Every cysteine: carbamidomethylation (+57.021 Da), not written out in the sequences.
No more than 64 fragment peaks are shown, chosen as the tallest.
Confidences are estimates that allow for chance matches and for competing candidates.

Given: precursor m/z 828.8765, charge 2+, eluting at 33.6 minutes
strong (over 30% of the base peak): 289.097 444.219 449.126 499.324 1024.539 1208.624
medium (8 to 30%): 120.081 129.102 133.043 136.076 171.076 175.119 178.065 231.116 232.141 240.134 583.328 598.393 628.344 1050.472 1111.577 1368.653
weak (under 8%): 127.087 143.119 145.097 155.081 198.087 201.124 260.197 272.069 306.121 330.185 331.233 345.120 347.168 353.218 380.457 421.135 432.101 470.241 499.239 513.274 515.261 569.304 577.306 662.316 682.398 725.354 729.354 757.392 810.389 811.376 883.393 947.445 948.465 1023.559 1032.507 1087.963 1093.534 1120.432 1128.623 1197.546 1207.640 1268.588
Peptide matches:
1. CQCPSPGLQ[Deamidated]LAPDGR (confidence 98%)
Calculated mass: 1655.7396 Da
Mass error: -0.7 ppm
Share of listed intensity explained: 52%
Bond coverage: 11 of 14
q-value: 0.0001
Protein match: Nephronectin (NPNT, Q6UXI9)
Residues: 151-165
Taxon: Homo sapiens
Neutral mass: 1655.738 Da
Explained peaks: 175.119 y1; 232.141 y2; 347.168 y3; 444.219 y4; 515.261 y5; 628.344 y6; 757.392 y7; 1024.539 y10; 1111.577 y11; 1208.624 y12; 1368.653 y13; 289.097 b2; 449.126 b3; 272.069 b2-NH3; 432.101 b3-NH3; 133.043 a1; 421.135 a3; 127.087 internal PG-CO; 155.081 internal PG; 345.120 internal CPS

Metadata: Organism(s): Homo sapiens. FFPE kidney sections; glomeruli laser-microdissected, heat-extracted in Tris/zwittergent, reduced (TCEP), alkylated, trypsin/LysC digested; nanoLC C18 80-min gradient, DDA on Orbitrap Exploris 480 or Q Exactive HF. Experimental condition: material: laser-microdissected glomeruli (FFPE kidney biopsy). The proteins underwent trypsin digestion.